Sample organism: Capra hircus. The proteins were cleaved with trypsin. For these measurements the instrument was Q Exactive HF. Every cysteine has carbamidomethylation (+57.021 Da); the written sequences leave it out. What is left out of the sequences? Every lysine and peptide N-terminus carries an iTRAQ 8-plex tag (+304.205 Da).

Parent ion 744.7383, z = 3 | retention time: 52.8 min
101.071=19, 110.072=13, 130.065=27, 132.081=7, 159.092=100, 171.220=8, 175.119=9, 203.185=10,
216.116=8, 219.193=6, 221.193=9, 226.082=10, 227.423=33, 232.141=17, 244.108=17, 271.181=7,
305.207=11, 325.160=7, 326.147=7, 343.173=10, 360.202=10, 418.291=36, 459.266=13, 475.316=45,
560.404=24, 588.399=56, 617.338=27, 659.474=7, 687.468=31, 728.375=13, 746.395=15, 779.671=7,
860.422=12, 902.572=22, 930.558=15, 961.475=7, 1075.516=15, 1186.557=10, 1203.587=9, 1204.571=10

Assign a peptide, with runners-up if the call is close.
LGLVGWVQNTDQGTVQGR, confident

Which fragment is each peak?
Q immonium 101.071; W immonium 159.092; y1 175.119; y2 232.141; internal-GW 244.108; y3-NH3 343.173; y3 360.202; b1 418.291; y4 459.266; b2 475.316; a3 560.404; b3 588.399; y6 617.338; a4 659.474; b4 687.468; y7-NH3 728.375; y8 860.422; a6 902.572; b6 930.558; y9 961.475; y10 1075.516; y11-NH3 1186.557; y11 1203.587

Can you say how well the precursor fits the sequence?
The deviation from the calculated m/z of 744.7395 is -1.5 ppm.

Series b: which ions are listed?
b1, b2, b3, b4 and b6.